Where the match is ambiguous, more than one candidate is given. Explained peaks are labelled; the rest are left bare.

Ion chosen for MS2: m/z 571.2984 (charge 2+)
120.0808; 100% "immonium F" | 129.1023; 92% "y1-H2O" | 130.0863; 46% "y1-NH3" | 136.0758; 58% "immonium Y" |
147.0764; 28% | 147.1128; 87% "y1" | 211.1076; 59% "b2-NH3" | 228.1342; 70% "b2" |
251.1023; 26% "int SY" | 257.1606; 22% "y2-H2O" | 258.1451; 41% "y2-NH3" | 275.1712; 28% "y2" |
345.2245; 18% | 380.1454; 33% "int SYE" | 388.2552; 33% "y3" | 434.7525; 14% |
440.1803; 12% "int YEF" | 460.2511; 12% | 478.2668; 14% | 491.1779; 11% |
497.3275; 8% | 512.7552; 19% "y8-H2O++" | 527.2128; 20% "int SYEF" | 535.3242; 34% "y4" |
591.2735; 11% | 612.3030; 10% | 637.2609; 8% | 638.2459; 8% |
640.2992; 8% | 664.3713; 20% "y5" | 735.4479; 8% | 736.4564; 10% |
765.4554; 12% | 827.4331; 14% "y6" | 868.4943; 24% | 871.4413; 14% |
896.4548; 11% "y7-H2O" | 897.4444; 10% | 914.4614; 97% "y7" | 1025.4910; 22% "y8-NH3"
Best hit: VQSYEFLQK
Conf.: high
Explained intensity: 81% | Bond coverage: 7 of 8 | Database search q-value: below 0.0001 | Source protein: DNA-directed RNA polymerase III subunit RPC5 (POLR3E, Q9NVU0) | Position in protein: 190-198

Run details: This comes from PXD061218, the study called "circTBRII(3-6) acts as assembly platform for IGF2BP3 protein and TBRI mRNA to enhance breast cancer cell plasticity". The sample was taken from Homo sapiens. Sample details: strain: MDA-MB-231; material: cell lysate; extract: RNA pull-down with biotinylated antisense probe, on-bead tryptic digest. Proteolysis was carried out with trypsin. Fragmentation was carried out by HCD, with Orbitrap Exploris 480 as the instrument.